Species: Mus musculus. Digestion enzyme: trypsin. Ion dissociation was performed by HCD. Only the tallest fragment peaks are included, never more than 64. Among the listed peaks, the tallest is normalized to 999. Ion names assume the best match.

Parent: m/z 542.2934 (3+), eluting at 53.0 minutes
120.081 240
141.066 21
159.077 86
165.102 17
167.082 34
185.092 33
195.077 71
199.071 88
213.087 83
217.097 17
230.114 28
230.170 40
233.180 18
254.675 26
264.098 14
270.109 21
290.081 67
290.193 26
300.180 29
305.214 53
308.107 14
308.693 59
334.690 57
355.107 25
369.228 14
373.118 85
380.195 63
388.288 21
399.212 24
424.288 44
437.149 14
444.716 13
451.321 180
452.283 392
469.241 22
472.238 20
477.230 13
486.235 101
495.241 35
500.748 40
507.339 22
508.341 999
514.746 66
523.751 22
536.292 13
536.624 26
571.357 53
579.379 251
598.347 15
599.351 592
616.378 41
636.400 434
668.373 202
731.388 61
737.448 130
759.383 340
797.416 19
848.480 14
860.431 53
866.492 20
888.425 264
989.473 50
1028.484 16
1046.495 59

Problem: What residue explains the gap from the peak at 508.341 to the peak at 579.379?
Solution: The spacing of 71.038 matches alanine (A), whose residue mass is 71.037.

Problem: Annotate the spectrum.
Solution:
| m/z | ion |
|---|---|
| 451.321 | y1+ +K[+304.2071] |
| 508.341 | y2+ +G |
| 254.675 | y2++ |
| 579.379 | y3+ +A |
| 290.193 | y3++ |
| 636.400 | y4+ +G |
| 737.448 | y5+ +T |
| 369.228 | y5++ |
| 866.492 | y6+ +E |
| 452.283 | b1+ +[+304.2071]-F |
| 599.351 | b2+ +F |
| 759.383 | b3+ +C[+57.0215] |
| 888.425 | b4+ +E |
| 989.473 | b5+ +T |
| 1046.495 | b6+ +G |
| 848.480 | y6-H2O+ |
| 1028.484 | b6-H2O+ |
| 424.288 | a1+ |
| 571.357 | a2+ |
| 731.388 | a3+ |
| 860.431 | a4+ |
| 536.292 | precursor-H2O+++ |
| 141.066 | internal-TG-H2O |
| 159.077 | internal-TG |
| 230.114 | internal-TGA |
| 290.081 | internal-C[+57.0215]E |
| 308.107 | internal-FC[+57.0215] |
| 437.149 | internal-FC[+57.0215]E |
| 120.081 | immonium F |
| 305.214 | cleaved tag |
| 536.624 | precursor-H2O+++ M+1 |

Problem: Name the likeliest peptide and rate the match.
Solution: [+304.2071]-FFC[+57.0215]ETGAGK[+304.2071] [0.99]